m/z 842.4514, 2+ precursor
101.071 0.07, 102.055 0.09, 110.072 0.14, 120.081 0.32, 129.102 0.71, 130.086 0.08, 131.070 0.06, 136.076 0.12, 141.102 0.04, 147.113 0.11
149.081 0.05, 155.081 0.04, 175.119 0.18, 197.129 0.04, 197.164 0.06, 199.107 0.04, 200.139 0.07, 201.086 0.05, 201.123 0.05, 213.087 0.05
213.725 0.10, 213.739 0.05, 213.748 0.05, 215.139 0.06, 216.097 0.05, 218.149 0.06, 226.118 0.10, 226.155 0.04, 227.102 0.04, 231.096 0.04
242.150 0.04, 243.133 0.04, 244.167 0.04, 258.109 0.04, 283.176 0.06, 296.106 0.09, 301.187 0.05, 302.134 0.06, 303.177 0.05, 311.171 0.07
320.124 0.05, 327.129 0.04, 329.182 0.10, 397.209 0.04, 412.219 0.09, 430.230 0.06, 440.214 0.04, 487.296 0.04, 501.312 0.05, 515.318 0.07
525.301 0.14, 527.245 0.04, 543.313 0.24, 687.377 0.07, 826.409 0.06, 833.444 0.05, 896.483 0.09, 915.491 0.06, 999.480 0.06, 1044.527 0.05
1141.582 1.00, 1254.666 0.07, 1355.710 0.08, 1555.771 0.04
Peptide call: KAETLPEVEAELAQR (99%)
PTMs: none
Chemical formula: C72H122N20O26
Calculated monoisotopic mass: 1682.8839 Da
Error: +2.6 ppm
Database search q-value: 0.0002
Residues the ladder does not order: K1-A2, V8-E9, A10-E11, L12-A13
Identified fragments:
mz,ion
175.119,y1+
303.177,y2+
487.296,y4+
687.377,y6+
915.491,y8+
1044.527,y9+
1141.582,y10+
1254.666,y11+
1355.710,y12+
200.139,b2+
329.182,b3+
430.230,b4+
543.313,b5+
311.171,b3-H2O+
412.219,b4-H2O+
525.301,b5-H2O+
301.187,a3+
515.318,a5+
833.444,precursor-H2O++
197.129,TL-H2O internal
199.107,PE-CO internal
201.086,AE internal
213.087,ET-H2O internal
215.139,TL internal
227.102,PE internal
231.096,ET internal
243.133,EL internal
302.134,AET internal
101.071,Q immonium
102.055,E immonium

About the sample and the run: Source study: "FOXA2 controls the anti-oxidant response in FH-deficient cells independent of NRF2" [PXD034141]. Source organism: Mus musculus. Sample details: strain: Fh1-/- clone 1 cell line; material: cells; genotype: Fh1 knockout; time: 48 hours culture; extract: RIME immunoprecipitation, on-bead tryptic digest. The protein sample was treated with trypsin for digestion. The fragmentation method was HCD, and the measurements were made on Q Exactive HF.